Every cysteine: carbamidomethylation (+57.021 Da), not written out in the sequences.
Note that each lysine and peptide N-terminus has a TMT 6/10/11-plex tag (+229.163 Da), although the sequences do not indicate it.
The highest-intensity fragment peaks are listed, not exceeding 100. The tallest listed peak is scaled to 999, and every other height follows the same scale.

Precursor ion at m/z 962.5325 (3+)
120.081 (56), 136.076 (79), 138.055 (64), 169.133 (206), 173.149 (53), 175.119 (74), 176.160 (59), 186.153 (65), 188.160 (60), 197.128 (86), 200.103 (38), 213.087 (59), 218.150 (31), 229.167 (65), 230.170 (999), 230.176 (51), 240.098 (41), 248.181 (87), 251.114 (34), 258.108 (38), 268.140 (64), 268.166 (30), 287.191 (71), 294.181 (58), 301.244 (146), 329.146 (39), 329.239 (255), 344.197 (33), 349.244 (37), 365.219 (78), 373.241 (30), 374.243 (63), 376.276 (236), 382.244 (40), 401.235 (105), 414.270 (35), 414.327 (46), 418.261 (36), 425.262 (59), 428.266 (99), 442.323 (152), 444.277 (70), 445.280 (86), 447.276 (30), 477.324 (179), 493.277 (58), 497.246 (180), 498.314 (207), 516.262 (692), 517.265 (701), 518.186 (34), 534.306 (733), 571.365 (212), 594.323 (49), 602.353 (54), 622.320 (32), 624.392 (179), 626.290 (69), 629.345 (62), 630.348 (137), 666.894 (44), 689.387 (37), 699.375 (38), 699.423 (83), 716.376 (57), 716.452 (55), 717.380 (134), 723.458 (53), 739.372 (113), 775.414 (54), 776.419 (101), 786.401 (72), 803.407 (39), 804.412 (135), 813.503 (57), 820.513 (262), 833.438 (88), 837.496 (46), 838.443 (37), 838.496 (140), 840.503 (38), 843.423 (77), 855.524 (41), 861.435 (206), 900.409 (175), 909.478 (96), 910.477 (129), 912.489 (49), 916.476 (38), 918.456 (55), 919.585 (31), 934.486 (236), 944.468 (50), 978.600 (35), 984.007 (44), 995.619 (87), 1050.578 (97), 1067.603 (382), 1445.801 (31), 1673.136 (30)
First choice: VIEQRPDPPVAQEYDVPVFTK
Estimated probability: 0.99
Modifications: only the fixed ones
Molecular formula: C127[13C]8H211N29[15N]2O38
Precursor mass error: +0.6 ppm
Protein match: NPR2-like, GATOR1 complex subunit (Nprl2, A0A8I5Y165)
Position in protein: 159-179
Species: Rattus norvegicus
Measured neutral mass: 2884.576 Da
Residues the ladder does not order: P6-D7, P8-D15
Labelled peaks:
y1: 376.276
y2: 477.324
y3: 624.392
y4: 723.458
y5: 820.513
y6: 919.585
b1: 329.239
b2: 442.323
b3: 571.365
b4: 699.423
b5: 855.524
b5²⁺: 428.266
b7: 1067.603
b7²⁺: 534.306
b15²⁺: 984.007
b5-NH3: 838.496
b7-NH3: 1050.578
a1: 301.244
a2: 414.327
PVA internal: 268.166
PPV internal: 294.181
AQE internal: 329.146
PVF internal: 344.197
PPVA internal: 365.219
PPVAQ internal: 493.277
QRPD internal: 497.246
PPVAQE internal: 622.320
F immonium: 120.081
Y immonium: 136.076
whole tag: 230.170

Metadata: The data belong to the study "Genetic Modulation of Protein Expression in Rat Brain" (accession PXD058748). Derived from Rattus norvegicus. Sample conditions: material: whole brain. Cleaved with trypsin. Instrument: Orbitrap Fusion, HCD.